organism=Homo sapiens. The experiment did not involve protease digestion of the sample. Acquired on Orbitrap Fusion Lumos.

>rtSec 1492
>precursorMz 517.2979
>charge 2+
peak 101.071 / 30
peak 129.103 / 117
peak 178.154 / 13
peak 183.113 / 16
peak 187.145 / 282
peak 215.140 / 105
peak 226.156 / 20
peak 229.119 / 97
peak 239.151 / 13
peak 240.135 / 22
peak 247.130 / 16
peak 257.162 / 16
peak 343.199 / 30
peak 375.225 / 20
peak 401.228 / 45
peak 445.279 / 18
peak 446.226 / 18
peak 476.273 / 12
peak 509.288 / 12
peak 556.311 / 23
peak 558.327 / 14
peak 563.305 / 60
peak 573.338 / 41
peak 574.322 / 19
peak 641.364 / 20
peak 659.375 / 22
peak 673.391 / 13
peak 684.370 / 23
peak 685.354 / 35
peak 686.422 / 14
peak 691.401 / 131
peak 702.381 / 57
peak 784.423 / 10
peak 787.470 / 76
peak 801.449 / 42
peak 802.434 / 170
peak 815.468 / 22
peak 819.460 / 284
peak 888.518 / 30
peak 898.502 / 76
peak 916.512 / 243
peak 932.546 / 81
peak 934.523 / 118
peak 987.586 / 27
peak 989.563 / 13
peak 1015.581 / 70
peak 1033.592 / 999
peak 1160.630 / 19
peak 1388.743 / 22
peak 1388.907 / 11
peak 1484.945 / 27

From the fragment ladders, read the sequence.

Charge 2+ and m/z 517.2979 put the neutral mass of the precursor at 1032.581 Da.

Stepping through the y ions from the C-terminus, beginning from water plus a proton (19.018):
y2 247.130: +228.112 = a gap consistent with D + L/I, or E + V, or M + P
y3 375.225: +128.095 = K
y4 476.273: +101.048 = T
y5 563.305: +87.032 = S
y6 691.401: +128.096 = K
y7 819.460: +128.059 = Q
y8 932.546: +113.086 = L/I
Going from the last y ion to the whole peptide (MH+): 101.04 = T

Reading the b ions from the N-terminus, with a proton (1.007) as the start:
b2 215.140: +214.133 = a gap consistent with L/I + T
b3 343.199: +128.059 = Q
b5 558.327: +215.128 = a gap consistent with K + S
b6 659.375: +101.048 = T
b7 787.470: +128.095 = K
b8 916.512: +129.042 = E
Last b -> MH+ - H2O (whole peptide): 99.07 = V

We match the spectrum to TLQKSTKEV, calculated mass 1032.582 Da. The ladders do not distinguish L from I.

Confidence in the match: firm
Matched peaks: imm Q at 101.071, a2 at 187.145, b2 at 215.140, y2-H2O at 229.119, y2 at 247.130, int QK at 257.162, b3 at 343.199, y3 at 375.225, y7-H2O(2+) at 401.228, int KSTK at 445.279, int STKE at 446.226, y4 at 476.273, b5 at 558.327, y5 at 563.305, b6-H2O at 641.364, b6 at 659.375, y6-H2O at 673.391, y6 at 691.401, b7 at 787.470, y7-H2O at 801.449, y7-NH3 at 802.434, y7 at 819.460, a8 at 888.518, b8-H2O at 898.502, b8 at 916.512, y8 at 932.546, precursor at 1033.592